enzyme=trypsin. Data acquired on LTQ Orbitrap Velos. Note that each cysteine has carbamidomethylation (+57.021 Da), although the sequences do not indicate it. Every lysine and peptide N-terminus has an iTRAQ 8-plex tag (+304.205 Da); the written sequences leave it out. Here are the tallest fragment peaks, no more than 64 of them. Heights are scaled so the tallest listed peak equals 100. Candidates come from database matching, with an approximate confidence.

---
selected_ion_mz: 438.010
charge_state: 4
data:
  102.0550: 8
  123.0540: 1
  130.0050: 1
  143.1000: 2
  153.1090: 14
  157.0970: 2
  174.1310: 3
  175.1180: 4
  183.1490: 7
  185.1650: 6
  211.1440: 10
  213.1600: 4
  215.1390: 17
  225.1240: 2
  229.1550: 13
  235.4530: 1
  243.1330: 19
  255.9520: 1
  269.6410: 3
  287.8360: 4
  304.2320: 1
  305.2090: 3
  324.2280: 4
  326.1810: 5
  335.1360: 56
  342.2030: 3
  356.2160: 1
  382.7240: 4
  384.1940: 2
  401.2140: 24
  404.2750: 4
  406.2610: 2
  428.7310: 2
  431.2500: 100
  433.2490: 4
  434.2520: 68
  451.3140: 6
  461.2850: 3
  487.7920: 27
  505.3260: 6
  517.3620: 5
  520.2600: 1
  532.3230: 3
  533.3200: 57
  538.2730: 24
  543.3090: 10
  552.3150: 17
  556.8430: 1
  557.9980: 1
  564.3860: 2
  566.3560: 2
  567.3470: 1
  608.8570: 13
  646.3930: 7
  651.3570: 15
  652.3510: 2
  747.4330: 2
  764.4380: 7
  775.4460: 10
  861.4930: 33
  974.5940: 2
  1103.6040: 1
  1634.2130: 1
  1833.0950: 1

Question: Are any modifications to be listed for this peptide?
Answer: No, none to report.

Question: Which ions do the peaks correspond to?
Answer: 175.1180 -> y1 +R, 401.2140 -> y3 +PE, 538.2730 -> y4 +H, 269.6410 -> y4²⁺, 651.3570 -> y5 +L, 326.1810 -> y5²⁺, 764.4380 -> y6 +L, 382.7240 -> y6²⁺, 861.4930 -> y7 +P, 431.2500 -> y7²⁺, 287.8360 -> y7³⁺, 974.5940 -> y8 +L, 487.7920 -> y8²⁺, 1103.6040 -> y9 +E, 552.3150 -> y9²⁺, 608.8570 -> y10²⁺ +L, 434.2520 -> b1 +E, 533.3200 -> b2 +V, 775.4460 -> b4 +LE, 384.1940 -> y3-NH3, 520.2600 -> y4-H2O, 543.3090 -> y9-H2O²⁺, 406.2610 -> a1, 505.3260 -> a2, 183.1490 -> internal-LP-CO, 185.1650 -> internal-VL-CO, 211.1440 -> internal-LP, 213.1600 -> internal-VL, 215.1390 -> internal-LE-CO, 225.1240 -> internal-LE-H2O, 243.1330 -> internal-LE, 324.2280 -> internal-LPL, 342.2030 -> internal-VLE, 356.2160 -> internal-LEL, 461.2850 -> internal-PLLH, 102.0550 -> E immonium

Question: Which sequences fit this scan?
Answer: EVLELPLLHPER
Confidence: near certain, 99%
Lower-ranked matches: none close

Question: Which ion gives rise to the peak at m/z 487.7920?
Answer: m/z 487.7920 represents y8²⁺, namely the last 8 residues (LPLLHPER), charge 2+.

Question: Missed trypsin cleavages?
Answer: No.